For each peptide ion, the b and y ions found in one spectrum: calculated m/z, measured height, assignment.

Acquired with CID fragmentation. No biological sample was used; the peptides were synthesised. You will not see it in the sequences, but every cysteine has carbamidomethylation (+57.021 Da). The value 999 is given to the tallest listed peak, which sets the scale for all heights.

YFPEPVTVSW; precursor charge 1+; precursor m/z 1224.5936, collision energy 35
391.198 13 y3
408.192 2 b3
492.245 19 y4
537.234 34 b4
591.314 13 y5
634.287 10 b5
688.366 544 y6
733.356 184 b6
817.409 12 y7
834.403 94 b7
914.462 999 y8
933.472 796 b8
1020.504 182 b9
1061.530 35 y9

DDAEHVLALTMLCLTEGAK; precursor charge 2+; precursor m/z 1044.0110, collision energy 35
302.098 12 b3
404.214 35 y4
431.141 8 b4
505.262 80 y5
533.264 16 b10^2
562.278 10 y10^2
568.200 378 b5
618.346 83 y6
654.339 9 y12^2
655.326 10 b12^2
667.268 775 b6
735.342 29 b13^2
760.415 21 y14^2
778.376 319 y7
780.352 495 b7
828.944 199 y15^2
842.408 26 b15^2
851.389 610 b8
891.460 321 y8
893.466 54 y16^2
906.929 32 b16^2
928.984 78 y17^2
935.440 40 b17^2
964.473 514 b9
970.958 45 b18^2
986.498 244 y18^2
1022.501 454 y9
1065.521 103 b10
1123.549 868 y10
1196.562 56 b11
1236.633 649 y11
1307.670 751 y12
1309.646 333 b12
1420.754 999 y13
1469.676 50 b13
1519.822 234 y14
1582.760 38 b14
1656.881 35 y15
1683.808 23 b15
1785.924 7 y16
1812.851 25 b16
1856.961 1 y17
1869.872 8 b17
1940.909 16 b18

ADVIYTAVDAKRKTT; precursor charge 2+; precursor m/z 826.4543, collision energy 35
286.140 122 b3
349.208 57 y3
399.224 103 b4
410.238 16 y7^2
459.772 37 y8^2
495.291 48 y9^2
505.309 287 y4
545.814 93 y10^2
562.287 95 b5
574.303 39 b11^2
627.346 368 y11^2
633.404 160 y5
652.354 47 b12^2
663.335 81 b6
683.888 344 y12^2
704.441 826 y6
716.401 999 b13^2
733.422 768 y13^2
734.372 651 b7
766.925 431 b14^2
790.936 71 y14^2
819.468 175 y7
833.440 70 b8
918.537 383 y8
948.467 85 b9
989.574 429 y9
1019.504 32 b10
1090.621 632 y10
1147.599 5 b11
1253.685 474 y11
1303.700 124 b12
1366.769 53 y12
1431.795 8 b13
1465.837 2 y13

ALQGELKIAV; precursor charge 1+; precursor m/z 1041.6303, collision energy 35
313.187 6 b3
370.208 3 b4
430.302 35 y4
499.251 48 b5
543.386 32 y5
612.335 217 b6
672.429 5 y6
729.451 17 y7
740.430 160 b7
853.514 999 b8
857.509 8 y8
924.551 593 b9
970.593 2 y9

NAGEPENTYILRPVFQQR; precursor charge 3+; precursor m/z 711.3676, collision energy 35
243.109 15 b3
303.178 1 y2
339.190 1 y5^2
372.151 91 b4
465.767 10 y7^2
522.309 5 y8^2
578.305 2 y4
598.247 8 b6
677.373 7 y5
679.839 16 b12^2
728.365 1 b13^2
767.928 6 y12^2
774.426 12 y6
777.899 3 b14^2
813.337 5 b8
832.449 9 y13^2
880.976 999 y14^2
930.527 1 y7
945.497 55 y15^2
974.008 317 y16^2
976.401 7 b9
979.492 3 b17^2
1043.611 1 y8
1089.485 1 b10
1202.569 2 b11
1358.670 1 b12

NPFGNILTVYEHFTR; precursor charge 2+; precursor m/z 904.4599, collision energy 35
276.167 34 y2
359.171 103 b3
416.193 73 b4
423.235 115 y3
476.238 43 y7^2
526.762 31 y8^2
530.236 133 b5
560.294 302 y4
583.304 44 y9^2
643.320 303 b6
689.337 272 y5
693.346 27 b12^2
725.378 149 y12^2
756.404 216 b7
766.880 61 b13^2
798.912 642 y13^2
817.404 72 b14^2
847.438 818 y14^2
852.400 981 y6
857.452 102 b8
951.468 419 y7
956.520 136 b9
1052.516 816 y8
1119.583 76 b10
1165.600 999 y9
1248.626 78 b11
1278.684 241 y10
1385.685 107 b12
1392.727 119 y11
1449.749 378 y12
1532.753 74 b13
1596.817 57 y13
1633.801 50 b14
1693.870 2 y14